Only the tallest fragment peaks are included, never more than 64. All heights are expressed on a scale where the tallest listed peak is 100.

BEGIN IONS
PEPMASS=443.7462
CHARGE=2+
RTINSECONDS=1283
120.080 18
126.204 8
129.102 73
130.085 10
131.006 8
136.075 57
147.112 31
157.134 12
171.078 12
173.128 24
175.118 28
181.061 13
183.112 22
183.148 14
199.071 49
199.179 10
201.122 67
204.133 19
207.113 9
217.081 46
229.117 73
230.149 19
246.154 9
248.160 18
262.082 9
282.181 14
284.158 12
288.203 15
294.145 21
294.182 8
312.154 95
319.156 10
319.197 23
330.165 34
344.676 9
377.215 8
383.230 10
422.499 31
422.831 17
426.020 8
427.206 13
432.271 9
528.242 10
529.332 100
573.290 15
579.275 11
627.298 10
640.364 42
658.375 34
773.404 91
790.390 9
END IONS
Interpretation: LDEPLATK - 99%
PTMs: none; Formula: C39H67N9O14; Monoisotopic mass: 885.4807 Da; Precursor error: -3.3 ppm; Share of listed intensity explained: 49%; Bonds covered: 6 of 7; Taxon: Caenorhabditis elegans; Order not shown by the fragments: P4-L5
Peak annotations: 529.332 = y(5); 773.404 = y(7); 129.102 = y(1)-H2O; 229.117 = b(2); 201.122 = a(2); 640.364 = y(6)-H2O; 330.165 = a(3); 658.375 = y(6); 147.112 = y(1); 319.197 = y(3); 230.149 = y(2)-H2O; 248.160 = y(2); 282.181 = int(PLA); 383.230 = int(PLAT); 130.085 = y(1)-NH3

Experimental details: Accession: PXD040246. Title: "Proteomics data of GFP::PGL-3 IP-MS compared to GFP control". The sample originates from Caenorhabditis elegans. Sample details: material: embryos; treatment: heat stress (26 °C); extract: GFP-Trap immunoprecipitation. Peptides were generated by digestion with trypsin. Acquired on Orbitrap Exploris 480 with HCD.